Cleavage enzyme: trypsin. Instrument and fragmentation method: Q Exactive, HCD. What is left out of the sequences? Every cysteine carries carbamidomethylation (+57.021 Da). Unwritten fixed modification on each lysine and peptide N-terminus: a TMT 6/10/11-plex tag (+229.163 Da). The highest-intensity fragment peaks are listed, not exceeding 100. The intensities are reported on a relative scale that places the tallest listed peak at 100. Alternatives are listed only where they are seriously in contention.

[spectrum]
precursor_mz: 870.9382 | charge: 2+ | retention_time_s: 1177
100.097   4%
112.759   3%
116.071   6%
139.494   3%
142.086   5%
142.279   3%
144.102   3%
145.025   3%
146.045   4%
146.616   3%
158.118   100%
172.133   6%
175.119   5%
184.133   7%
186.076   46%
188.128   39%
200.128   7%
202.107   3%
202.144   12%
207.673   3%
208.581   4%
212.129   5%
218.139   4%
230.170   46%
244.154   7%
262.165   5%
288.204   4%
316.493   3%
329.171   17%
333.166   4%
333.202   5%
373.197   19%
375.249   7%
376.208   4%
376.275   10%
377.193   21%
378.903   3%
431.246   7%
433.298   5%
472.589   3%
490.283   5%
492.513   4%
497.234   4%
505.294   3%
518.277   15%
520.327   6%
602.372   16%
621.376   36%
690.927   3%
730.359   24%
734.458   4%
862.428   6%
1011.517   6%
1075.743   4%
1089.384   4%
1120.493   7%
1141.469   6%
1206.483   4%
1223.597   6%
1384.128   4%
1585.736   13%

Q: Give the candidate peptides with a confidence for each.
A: SNSPDSSTDTSGK - 0.99

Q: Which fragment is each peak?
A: 376.275 is y1, 433.298 is y2, 520.327 is y3, 621.376 is y4, 1011.517 is y8, 1223.597 is y10, 431.246 is b2, 518.277 is b3, 730.359 is b5, 1120.493 is b9, 490.283 is a3, 862.428 is prec-NH3++, 230.170 is tag ion

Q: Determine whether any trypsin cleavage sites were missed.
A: It has none.

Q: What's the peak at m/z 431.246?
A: The peak at m/z 431.246 belongs to b2, i.e. the first 2 residues (SN), charge 1+.

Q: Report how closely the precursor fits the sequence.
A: Theory gives m/z 870.9362; the error is then +2.2 ppm.